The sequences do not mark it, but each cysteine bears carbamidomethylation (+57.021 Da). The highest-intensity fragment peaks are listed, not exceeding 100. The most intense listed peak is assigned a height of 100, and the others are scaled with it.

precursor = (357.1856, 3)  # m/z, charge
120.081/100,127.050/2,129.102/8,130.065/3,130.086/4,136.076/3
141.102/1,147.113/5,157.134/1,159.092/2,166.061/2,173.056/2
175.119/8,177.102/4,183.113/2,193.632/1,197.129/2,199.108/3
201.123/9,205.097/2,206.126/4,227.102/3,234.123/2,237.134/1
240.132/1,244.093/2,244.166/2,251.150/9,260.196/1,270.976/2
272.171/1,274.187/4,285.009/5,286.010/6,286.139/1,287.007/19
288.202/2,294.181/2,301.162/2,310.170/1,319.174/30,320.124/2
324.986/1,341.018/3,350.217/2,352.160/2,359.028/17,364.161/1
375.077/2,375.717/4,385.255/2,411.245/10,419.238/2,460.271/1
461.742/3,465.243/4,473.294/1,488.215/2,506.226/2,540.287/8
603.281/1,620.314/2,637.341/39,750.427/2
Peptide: FGDLPEHVR
Estimated probability: 99%
Other candidates: nothing close
Chemical formula: C48H72N14O14 | Monoisotopic mass: 1068.5352 Da | Precursor mass error: -0.3 ppm | Explained intensity: 63% | Bond coverage: 8 of 8 | Source protein: C3/C5 convertase (LOC127363596, A0A8C4EH92) | Measured neutral mass: 1068.535 Da | Order taken from the database: none
Ions assigned: 120.081 Imm-F, 637.341 y5, 319.174 y5 2+, 411.245 y3, 540.287 y4, 175.119 y1, 375.717 y6 2+, 206.126 y3 2+, 274.187 y2, 177.102 a2, 227.102 int(PE), 461.742 y8 2+, 199.108 int(PE-CO), 320.124 b3, 620.314 y5-NH3, 205.097 b2, 173.056 int(GD), 750.427 y6, 310.170 y5-H2O 2+, 237.134 int(HV), 286.139 int(GDL), 364.161 int(PEH)

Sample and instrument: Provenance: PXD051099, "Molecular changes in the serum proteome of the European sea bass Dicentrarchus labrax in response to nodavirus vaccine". The sample under study is from Dicentrarchus labrax. Sample conditions: material: blood serum. The peptides result from digestion with trypsin. Instrument: Orbitrap Exploris 480.